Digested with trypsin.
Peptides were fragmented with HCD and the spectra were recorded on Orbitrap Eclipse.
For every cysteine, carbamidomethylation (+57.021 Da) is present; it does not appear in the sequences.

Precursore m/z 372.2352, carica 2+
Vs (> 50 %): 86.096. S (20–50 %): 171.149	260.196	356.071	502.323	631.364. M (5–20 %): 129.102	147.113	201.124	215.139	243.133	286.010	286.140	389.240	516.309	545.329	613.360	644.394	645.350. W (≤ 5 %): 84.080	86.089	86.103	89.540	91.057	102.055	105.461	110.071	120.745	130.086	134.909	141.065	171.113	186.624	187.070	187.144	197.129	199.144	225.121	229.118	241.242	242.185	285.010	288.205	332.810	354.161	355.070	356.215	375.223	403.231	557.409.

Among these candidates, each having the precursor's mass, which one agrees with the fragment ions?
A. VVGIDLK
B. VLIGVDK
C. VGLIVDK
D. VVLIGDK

Candidate A, VVGIDLK.

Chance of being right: 0.95
Matched peaks: y1 (147.113) | y2 (260.196) | y3 (375.223) | y5 (545.329) | y6 (644.394) | b2 (199.144) | y1-H2O (129.102) | y1-NH3 (130.086) | y2-H2O (242.185) | a2 (171.149) | int(GI) (171.113) | int(ID-CO) (201.124) | int(ID) (229.118) | int(GID) (286.140) | immonium K-NH3 (84.080) | immonium L/I (86.096)